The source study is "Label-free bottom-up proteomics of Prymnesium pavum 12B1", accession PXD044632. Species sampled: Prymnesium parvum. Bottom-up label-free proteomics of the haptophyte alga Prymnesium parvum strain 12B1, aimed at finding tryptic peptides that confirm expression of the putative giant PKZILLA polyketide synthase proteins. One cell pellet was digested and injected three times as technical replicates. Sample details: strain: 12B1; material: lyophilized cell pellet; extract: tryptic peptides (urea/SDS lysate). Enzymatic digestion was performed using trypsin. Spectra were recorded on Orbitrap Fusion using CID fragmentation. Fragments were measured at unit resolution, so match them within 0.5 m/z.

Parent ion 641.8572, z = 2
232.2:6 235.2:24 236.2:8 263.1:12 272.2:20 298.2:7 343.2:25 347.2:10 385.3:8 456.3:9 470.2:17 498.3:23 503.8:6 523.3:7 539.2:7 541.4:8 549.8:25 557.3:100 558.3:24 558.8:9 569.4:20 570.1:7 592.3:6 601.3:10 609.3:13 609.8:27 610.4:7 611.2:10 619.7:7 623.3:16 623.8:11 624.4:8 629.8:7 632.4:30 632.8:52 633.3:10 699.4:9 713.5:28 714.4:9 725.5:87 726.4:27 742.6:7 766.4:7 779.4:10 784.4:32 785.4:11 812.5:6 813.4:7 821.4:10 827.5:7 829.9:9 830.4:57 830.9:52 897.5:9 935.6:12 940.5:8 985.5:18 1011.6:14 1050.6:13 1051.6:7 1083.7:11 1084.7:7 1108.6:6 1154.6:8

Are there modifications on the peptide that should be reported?
No.

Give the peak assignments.
272.2  y2 +PR
343.2  y3 +A
456.3  y4 +L
557.3  y5 +T
813.4  y8 +ANA
985.5  y10 +GD
549.8  y11++ +L
298.2  b3 +ALL
470.2  b5 +GD
541.4  b6 +A
726.4  b8 +NA
827.5  b9 +T
940.5  b10 +L
1011.6  b11 +A
1108.6  b12 +P
523.3  b6-H2O
632.8  precursor-H2O++
558.3  y5 isotope

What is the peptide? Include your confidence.
ALLGDANATLAPR
Certainty: very strong, 99%

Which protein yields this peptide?
Uncharacterized protein (AB1Y20_011178, A0AB34IMF1), residues 335 to 347.

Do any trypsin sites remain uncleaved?
No, none.